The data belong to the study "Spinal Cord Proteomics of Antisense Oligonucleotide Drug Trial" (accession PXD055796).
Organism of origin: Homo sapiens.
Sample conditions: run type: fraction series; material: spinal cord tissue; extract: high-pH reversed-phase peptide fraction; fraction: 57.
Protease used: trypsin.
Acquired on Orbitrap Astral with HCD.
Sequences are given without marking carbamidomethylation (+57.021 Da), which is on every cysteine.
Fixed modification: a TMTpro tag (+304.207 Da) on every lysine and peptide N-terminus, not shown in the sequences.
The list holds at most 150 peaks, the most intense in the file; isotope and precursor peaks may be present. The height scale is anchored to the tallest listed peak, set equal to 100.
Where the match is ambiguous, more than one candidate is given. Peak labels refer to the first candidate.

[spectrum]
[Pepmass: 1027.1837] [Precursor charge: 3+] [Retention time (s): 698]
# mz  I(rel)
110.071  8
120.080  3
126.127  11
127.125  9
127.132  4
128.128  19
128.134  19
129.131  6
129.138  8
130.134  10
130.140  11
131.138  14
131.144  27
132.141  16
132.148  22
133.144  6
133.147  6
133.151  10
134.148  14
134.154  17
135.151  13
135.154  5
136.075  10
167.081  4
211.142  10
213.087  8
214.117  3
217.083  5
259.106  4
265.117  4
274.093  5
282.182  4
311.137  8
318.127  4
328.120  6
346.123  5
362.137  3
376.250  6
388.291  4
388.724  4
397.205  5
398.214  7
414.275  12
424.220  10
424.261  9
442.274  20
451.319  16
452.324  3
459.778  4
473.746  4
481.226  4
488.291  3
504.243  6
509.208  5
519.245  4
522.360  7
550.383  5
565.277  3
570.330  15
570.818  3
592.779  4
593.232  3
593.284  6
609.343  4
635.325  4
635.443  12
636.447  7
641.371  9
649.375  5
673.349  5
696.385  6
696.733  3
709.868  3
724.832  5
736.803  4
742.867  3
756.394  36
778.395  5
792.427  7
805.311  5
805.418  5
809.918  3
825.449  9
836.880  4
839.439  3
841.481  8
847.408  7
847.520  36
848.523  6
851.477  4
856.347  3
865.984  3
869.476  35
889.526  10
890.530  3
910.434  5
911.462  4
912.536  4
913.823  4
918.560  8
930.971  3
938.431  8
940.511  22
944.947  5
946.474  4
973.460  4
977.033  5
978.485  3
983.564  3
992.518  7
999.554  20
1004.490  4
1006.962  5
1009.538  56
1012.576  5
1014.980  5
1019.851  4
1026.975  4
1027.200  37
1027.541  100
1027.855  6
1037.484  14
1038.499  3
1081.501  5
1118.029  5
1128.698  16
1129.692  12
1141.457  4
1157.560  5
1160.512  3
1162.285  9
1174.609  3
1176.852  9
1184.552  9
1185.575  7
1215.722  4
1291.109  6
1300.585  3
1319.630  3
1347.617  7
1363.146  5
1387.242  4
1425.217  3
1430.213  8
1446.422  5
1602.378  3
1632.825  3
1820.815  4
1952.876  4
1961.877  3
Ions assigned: 451.32 (y1+ +K), 522.36 (y2+ +A), 635.44 (y3+ +L), 847.52 (y5+ +PD), 424.26 (y5++), 918.56 (y6+ +A), 459.78 (y6++), 1128.70 (y8+ +PL), 1215.72 (y9+ +S), 376.25 (b1+ +A), 778.40 (b5+), 938.43 (b6+ +C), 1037.48 (b7+ +V), 1184.55 (b8+ +F), 1347.62 (b9+ +Y), 1319.63 (a9+), 282.18 (PLA internal), 346.12 (SEE internal), 397.21 (LAPD internal), 120.08 (imm F), 136.08 (imm Y), 126.13 (reporter), 127.13 (reporter), 127.13 (reporter), 128.13 (reporter), 128.13 (reporter), 129.13 (reporter), 129.14 (reporter), 130.13 (reporter), 130.14 (reporter), 131.14 (reporter), 131.14 (reporter), 132.14 (reporter), 132.15 (reporter), 133.14 (reporter), 133.15 (reporter), 133.15 (reporter), 134.15 (reporter), 134.15 (reporter), 135.15 (reporter), 135.15 (reporter), 452.32 (y1+ M+1), 636.45 (y3+ M+1), 848.52 (y5+ M+1), 1129.69 (y8+ M+1)
Best candidate: AGSEECVFYTDETASPLAPDLAK (prob. 99%)
Precursor mass error: -1.9 ppm | Intensity explained: 36% | Backbone bonds with an ion: 13 of 22 | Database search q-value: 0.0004 | Protein: Protein MTSS 2 (MTSS2, Q765P7) | Location: 610-632 | Measured neutral mass: 3078.529 Da